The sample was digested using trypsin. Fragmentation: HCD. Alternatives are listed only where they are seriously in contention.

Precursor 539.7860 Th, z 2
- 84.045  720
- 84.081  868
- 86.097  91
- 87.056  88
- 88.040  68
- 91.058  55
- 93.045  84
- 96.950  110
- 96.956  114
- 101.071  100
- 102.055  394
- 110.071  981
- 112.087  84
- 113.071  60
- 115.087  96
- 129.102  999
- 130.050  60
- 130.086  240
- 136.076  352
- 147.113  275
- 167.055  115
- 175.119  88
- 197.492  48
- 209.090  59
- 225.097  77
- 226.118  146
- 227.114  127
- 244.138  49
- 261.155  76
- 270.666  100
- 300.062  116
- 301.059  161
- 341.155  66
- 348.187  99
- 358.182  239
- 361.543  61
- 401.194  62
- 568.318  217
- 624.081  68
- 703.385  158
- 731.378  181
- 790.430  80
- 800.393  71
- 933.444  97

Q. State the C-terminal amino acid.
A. It is lysine (K).

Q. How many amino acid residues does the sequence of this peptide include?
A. The peptide is 9 residues long.

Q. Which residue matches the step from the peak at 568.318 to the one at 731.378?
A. The step is 163.060; tyrosine (Y) has residue mass 163.063 and matches it.

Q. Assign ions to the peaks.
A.
129.102	y1-H2O
84.081	immonium K-NH3
136.076	immonium Y
147.113	y1
130.086	y1-NH3
358.182	b3
568.318	b5
731.378	b6
703.385	a6
227.114	b2-NH3
348.187	y3
86.097	immonium L/I
87.056	immonium N
112.087	immonium R-NH3
261.155	y2
341.155	b3-NH3
401.194	b7-NH3 2+
244.138	b2

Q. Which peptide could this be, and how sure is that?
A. {"SRNPIYSNK": "confident, 99%"}

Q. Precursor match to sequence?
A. m/z calculated: 539.7856. Resulting error: +0.7 ppm.